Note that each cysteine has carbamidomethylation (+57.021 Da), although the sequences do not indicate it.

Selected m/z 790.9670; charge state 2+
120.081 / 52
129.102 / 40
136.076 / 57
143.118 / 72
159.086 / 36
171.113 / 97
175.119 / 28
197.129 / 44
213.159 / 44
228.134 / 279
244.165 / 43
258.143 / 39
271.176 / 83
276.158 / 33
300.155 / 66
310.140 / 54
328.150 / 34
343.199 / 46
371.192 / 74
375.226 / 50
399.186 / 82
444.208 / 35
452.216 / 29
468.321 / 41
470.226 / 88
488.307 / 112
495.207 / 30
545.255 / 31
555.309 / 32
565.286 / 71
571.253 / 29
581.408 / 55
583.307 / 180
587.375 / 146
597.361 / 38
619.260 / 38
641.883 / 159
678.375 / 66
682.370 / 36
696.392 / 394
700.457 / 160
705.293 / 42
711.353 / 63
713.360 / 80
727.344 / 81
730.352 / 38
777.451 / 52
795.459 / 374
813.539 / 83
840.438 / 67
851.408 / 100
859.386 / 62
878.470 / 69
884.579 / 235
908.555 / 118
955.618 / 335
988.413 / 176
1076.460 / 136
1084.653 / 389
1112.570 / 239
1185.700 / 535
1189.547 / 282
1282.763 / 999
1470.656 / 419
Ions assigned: 1282.763 is y12; 1185.700 is y11; 1084.653 is y10; 955.618 is y9; 228.134 is b3; 884.579 is y8; 583.307 is int. PTEAAL; 700.457 is y6; 641.883 is y12(2+); 587.375 is y5; 488.307 is y4; 171.113 is b2; 470.226 is int. PTEAA; 813.539 is y7; 399.186 is int. APTE; 143.118 is a2; 310.140 is int. PTE-H2O; 375.226 is y3; 213.159 is int. LV; 129.102 is y1-H2O; 258.143 is y2-H2O; 328.150 is int. PTE; 276.158 is y2
Likeliest peptide: AVGAPTEAALLVLVEK [99%]
PTMs: none
Matched intensity: 52%
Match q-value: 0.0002
Precursor neutral mass: 1579.919 Da
Residues the ladder does not order: A1-V2, E15-K16

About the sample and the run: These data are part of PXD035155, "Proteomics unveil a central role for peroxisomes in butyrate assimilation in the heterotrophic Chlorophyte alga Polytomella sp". The sample under study is from Polytomella sp. SAG 198.80. Conditions of this sample: strain: SAG 198.80; material: cells; medium: HAP medium with acetate (1 gC/L); time: exponential growth phase. The proteins were cleaved with trypsin. Instrument used: Q Exactive HF.